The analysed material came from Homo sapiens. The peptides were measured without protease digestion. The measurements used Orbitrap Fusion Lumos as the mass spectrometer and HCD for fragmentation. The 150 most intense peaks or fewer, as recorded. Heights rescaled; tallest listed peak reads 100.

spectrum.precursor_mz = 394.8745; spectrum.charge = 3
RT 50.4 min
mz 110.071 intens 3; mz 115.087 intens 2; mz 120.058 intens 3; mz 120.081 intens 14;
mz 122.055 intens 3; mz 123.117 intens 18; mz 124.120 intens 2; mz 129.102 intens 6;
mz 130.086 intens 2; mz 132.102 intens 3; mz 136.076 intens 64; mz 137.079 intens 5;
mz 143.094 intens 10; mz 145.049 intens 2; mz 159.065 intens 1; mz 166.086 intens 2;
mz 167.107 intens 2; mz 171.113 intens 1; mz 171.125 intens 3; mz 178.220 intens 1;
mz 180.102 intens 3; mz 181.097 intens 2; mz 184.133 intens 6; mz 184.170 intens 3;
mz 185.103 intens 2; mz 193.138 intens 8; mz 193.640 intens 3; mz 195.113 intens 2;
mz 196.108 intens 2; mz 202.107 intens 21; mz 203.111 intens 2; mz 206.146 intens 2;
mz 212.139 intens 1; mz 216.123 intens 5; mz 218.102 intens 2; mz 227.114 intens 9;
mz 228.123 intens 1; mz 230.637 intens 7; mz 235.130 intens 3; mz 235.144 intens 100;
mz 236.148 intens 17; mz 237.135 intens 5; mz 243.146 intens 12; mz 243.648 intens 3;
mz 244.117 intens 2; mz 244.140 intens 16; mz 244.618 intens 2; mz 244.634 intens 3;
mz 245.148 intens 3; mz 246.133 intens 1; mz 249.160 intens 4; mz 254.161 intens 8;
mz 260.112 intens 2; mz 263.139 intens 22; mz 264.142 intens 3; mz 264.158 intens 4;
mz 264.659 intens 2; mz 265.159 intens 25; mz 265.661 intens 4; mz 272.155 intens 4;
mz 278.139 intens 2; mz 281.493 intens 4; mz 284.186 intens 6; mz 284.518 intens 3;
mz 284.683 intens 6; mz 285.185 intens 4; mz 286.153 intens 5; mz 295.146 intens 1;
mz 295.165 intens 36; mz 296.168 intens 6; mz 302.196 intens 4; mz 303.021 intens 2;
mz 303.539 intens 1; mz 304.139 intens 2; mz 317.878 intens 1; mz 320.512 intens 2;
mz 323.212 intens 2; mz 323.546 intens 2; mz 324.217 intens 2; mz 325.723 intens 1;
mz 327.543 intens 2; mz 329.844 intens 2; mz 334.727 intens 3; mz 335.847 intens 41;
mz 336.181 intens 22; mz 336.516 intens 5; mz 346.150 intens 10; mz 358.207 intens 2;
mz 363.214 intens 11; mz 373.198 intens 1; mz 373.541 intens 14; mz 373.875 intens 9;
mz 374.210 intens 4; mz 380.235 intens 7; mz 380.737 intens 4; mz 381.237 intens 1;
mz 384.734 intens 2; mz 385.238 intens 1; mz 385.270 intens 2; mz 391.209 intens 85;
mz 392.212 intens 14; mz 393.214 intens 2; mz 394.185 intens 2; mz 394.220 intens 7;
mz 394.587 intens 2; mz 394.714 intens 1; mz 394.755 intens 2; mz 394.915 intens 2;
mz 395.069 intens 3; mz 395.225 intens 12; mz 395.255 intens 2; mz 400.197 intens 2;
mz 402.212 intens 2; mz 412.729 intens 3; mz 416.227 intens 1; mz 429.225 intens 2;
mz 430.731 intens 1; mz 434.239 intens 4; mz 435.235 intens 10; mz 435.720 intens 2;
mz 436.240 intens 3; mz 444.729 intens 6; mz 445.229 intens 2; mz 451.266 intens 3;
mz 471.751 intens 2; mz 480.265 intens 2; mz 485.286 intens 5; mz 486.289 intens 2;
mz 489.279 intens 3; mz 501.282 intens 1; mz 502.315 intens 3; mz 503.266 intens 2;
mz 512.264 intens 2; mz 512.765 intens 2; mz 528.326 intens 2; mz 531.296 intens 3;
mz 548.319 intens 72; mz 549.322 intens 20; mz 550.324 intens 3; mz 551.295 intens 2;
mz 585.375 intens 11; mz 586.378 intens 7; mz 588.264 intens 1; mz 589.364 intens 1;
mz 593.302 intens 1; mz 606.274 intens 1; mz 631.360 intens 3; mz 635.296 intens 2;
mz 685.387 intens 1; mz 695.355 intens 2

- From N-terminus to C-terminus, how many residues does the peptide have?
  Number of residues: 9.

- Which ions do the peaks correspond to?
  imm. F 120.081 | y1 132.102 | imm. Y 136.076 | imm. Y M+1 137.079 | b3++ 196.108 | b2-NH3 227.114 | b2 244.140 | b4++ 244.634 | int PR 254.161 | y2 295.165 | y2 M+1 296.168 | a3 363.214 | b3-H2O 373.198 | precursor-CH4SO+++ 373.541 | precursor-CH4SO+++ M+1 373.875 | precursor-CH4SO+++ M+2 374.210 | b3 391.209 | b3 M+1 392.212 | b3 M+2 393.214 | y3-NH3 434.239 | b7-H2O++ 435.720 | b7++ 444.729 | b7++ M+1 445.229 | y3 451.266 | y4-NH3 531.296 | y4 548.319 | y4 M+1 549.322 | y4 M+2 550.324 | y5-CH4SO 631.360 | b5 635.296 | y5 695.355

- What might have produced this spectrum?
  SRFPM(+15.99)PRYI (confidence 99%)

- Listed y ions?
  y1, y2, y3, y4 and y5.

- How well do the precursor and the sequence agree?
  Since the calculated m/z is 394.8745, the error works out to +0.1 ppm.

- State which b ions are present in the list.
  b2, b3, b4, b5 and b7.

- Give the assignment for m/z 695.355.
  Ion y5 is the peak at m/z 695.355: the last 5 residues (MPRYI), charge 1+.